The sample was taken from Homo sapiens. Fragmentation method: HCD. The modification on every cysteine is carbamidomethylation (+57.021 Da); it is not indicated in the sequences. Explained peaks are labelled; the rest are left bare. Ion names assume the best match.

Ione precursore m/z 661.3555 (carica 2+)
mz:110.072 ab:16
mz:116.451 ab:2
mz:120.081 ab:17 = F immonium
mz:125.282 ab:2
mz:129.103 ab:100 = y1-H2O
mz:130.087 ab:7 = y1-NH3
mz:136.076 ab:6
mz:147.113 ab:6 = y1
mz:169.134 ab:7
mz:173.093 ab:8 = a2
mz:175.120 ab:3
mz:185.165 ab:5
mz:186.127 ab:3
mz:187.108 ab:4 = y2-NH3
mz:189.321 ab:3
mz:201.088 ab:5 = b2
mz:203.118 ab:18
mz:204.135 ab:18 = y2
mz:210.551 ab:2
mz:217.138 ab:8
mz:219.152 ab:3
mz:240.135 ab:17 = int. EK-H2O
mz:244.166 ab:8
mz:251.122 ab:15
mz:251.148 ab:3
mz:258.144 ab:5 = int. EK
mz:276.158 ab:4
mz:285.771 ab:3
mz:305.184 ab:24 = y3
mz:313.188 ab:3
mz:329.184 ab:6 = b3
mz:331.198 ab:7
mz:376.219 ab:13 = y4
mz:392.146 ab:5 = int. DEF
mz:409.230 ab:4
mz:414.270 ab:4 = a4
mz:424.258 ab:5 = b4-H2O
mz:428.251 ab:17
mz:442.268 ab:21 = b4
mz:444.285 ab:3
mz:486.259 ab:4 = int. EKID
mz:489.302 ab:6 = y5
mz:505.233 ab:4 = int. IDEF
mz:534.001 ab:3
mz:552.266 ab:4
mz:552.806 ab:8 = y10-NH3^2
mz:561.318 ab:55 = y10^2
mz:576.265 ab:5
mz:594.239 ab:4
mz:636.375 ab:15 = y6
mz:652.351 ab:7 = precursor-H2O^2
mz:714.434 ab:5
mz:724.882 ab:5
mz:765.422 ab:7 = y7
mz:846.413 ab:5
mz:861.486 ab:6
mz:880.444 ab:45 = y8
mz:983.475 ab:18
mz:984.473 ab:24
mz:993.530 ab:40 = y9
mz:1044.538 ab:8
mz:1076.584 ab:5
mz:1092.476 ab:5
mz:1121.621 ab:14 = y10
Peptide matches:
#1 AEKIDEFLATGK [0.99]
Elemental formula: C59H96N14O20; Error: +3.0 ppm; Matched intensity: 66%; Backbone bonds with an ion: 10 of 11; Source protein: DNA polymerase beta (POLB, P06746); Observed mass: 1320.696 Da